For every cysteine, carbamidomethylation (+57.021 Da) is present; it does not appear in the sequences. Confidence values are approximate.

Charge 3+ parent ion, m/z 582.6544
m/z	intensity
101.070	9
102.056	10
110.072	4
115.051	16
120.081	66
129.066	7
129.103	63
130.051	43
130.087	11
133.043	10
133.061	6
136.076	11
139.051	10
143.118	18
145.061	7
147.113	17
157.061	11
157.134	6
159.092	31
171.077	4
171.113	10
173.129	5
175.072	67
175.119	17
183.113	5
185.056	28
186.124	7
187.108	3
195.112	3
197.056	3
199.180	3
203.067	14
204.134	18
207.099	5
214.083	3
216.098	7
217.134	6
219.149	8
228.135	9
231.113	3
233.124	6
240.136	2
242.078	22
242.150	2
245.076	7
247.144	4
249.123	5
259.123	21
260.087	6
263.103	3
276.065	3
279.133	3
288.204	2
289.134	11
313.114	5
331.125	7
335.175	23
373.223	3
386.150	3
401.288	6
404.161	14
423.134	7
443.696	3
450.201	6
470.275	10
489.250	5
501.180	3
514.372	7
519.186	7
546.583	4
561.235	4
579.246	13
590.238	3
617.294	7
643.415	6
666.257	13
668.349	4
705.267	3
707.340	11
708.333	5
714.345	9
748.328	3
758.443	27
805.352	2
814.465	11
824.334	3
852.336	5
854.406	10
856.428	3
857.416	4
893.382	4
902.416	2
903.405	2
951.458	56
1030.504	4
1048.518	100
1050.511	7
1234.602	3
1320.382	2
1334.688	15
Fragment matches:
| m/z | ion |
|---|---|
| 175.12 | y1 |
| 288.20 | y2 |
| 401.29 | y3 |
| 514.37 | y4 |
| 643.42 | y5 |
| 758.44 | y6 |
| 857.42 | b7-H2O |
| 102.06 | a1 |
| 249.12 | a2 |
| 120.08 | imm. F |
Proposed peptide: EFLKENNIDEIILR
Probability correct: 90%
Bond coverage: 6 of 13
Protein: Phosphoenolpyruvate synthase (HMPREF9195_01206, A0AA87NR05)
Position in protein: 47-60
Residues the ladder does not order: E1-I8
Probable second peptide in the scan: DSGAVFDCKDWPPFKEDMGK, charge 4, m/z 583.01; its peaks: y1 147.11, b2 203.07, y2 204.13, b3 260.09, b4 331.13, y3 335.18, y4 450.20, y5 579.25, y6 707.34, y7 854.41, y8 951.46, y9 1048.52, y10 1234.60

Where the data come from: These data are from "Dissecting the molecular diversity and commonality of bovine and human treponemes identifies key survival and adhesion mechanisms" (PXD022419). Recorded for this sample: material: cell pellet. Protein digestion was performed with trypsin. The instrument in this experiment was Q Exactive.